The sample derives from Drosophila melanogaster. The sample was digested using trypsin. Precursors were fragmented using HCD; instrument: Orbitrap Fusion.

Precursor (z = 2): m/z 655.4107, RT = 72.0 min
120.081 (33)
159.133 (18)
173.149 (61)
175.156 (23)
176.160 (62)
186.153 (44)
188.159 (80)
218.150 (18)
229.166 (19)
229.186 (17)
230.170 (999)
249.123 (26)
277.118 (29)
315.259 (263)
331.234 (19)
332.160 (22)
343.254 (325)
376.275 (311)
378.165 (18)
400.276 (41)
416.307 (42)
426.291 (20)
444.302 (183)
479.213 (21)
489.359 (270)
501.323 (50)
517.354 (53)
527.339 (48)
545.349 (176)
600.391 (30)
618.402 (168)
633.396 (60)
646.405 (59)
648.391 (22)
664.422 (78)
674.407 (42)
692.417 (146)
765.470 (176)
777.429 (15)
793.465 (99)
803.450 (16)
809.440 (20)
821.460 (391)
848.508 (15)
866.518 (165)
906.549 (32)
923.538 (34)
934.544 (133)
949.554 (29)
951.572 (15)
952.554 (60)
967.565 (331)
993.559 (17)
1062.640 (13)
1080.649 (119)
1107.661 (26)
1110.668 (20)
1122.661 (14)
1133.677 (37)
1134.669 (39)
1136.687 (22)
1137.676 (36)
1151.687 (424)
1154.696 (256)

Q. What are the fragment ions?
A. 120.081 imm F, 230.170 tag ion, 249.123 TF internal, 277.118 FE internal, 315.259 a1, 343.254 b1, 376.275 y1, 378.165 TFE internal, 416.307 a2, 426.291 b2-H2O, 444.302 b2, 479.213 TTFE internal, 489.359 y2, 517.354 a3, 527.339 b3-H2O, 545.349 b3, 600.391 y3-H2O, 618.402 y3, 646.405 parent-H2O++, 664.422 a4, 674.407 b4-H2O, 692.417 b4, 765.470 y4, 793.465 a5, 803.450 b5-H2O, 821.460 b5, 848.508 y5-H2O, 866.518 y5, 906.549 a6, 934.544 b6, 949.554 y6-H2O, 967.565 y6

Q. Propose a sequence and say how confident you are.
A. [TMT6plex]-LTTFELK[TMT6plex] - secure